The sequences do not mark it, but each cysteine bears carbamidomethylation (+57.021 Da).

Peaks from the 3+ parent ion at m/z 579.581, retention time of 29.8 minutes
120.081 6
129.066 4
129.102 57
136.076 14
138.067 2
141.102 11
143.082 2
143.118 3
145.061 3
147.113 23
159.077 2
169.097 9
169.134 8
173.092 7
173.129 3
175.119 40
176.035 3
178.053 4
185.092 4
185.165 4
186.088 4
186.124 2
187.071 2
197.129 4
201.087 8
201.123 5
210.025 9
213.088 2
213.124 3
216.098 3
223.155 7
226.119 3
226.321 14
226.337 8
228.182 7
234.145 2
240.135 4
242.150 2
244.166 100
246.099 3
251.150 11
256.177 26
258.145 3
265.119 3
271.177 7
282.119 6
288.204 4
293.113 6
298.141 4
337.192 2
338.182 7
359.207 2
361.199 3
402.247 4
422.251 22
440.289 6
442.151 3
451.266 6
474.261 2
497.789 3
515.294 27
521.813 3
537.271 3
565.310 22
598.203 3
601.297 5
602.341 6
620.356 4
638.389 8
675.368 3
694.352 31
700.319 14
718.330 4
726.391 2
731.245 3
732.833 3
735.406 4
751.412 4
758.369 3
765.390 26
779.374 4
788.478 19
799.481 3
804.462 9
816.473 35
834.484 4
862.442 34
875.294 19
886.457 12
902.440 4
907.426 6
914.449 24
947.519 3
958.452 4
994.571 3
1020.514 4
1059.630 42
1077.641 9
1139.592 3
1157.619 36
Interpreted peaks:
175.119: y1
288.204: y2
402.247: y3
565.310: y4
694.352: y5
765.390: y6
862.442: y7
145.061: b2
282.119: b3
442.151: b4
875.294: b9
271.177: y2-NH3
598.203: b6-H2O
298.141: internal PAE
136.076: Imm-Y
Best hit: GSHCSSSGDPAEYNLR (confidence 0.99)
Modified residues: only the fixed ones
Calculated monoisotopic mass: 1735.7220 Da
Matched intensity: 22%
Backbone bonds with an ion: 10 of 15
Species: Rattus norvegicus

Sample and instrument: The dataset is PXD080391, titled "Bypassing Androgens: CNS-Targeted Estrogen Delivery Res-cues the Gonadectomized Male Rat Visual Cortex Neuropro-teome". The sample was sourced from Rattus norvegicus. Conditions of this sample: strain: Brown Norway; material: visual cortex. Peptides were generated by digestion with trypsin. Instrument: Orbitrap Exploris 480.